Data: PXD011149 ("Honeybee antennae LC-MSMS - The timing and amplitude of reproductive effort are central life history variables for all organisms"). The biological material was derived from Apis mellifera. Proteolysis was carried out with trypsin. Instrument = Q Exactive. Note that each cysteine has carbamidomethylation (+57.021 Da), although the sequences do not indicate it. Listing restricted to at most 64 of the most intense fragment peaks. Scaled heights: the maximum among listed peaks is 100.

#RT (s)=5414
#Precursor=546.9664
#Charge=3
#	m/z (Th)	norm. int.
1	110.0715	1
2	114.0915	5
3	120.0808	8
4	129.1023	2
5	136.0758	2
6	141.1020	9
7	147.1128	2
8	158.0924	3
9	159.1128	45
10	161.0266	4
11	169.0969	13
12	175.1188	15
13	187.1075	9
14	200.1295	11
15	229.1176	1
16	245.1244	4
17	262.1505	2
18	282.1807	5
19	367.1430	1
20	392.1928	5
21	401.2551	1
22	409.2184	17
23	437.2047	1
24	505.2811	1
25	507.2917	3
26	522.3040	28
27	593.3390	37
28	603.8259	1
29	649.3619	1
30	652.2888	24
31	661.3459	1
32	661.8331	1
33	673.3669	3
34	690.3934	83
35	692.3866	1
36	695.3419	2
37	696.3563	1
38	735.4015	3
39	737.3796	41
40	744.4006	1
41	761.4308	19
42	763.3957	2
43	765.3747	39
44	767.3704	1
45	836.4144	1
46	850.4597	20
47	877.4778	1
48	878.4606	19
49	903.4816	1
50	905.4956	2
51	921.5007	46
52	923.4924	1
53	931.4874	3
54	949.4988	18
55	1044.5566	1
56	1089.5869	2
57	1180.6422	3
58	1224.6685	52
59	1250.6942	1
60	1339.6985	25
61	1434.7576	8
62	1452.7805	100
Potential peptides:
* SVLDTNLLAPAIFSR + a sodium ion in place of a proton (+21.982 Da) (site open): 0.90
Protein match: Farnesol dehydrogenase (LOC412458, A0A7M7MPK3)
Residues: 107-121
Organism: Apis mellifera
Identified fragments: imm(F) (120.0808) | y1-NH3 (158.0924) | a2 (159.1128) | b2-H2O (169.0969) | y1 (175.1188) | b2 (187.1075) | y2-NH3 (245.1244) | y2 (262.1505) | b3-H2O (282.1807) | y3-NH3 (392.1928) | y3 (409.2184) | b4 (437.2047) | y4-NH3 (505.2811) | y4 (522.3040) | y5 (593.3390) | b6 (652.2888) | y12-H2O++ (661.3459) | y12-NH3++ (661.8331) | y6-NH3 (673.3669) | y6 (690.3934) | a7 (737.3796) | y7-NH3 (744.4006) | y7 (761.4308) | b7 (765.3747) | a8 (850.4597) | b8 (878.4606) | a9 (921.5007) | b9-H2O (931.4874) | b9 (949.4988) | y12 (1339.6985) | y13-H2O (1434.7576) | y13 (1452.7805)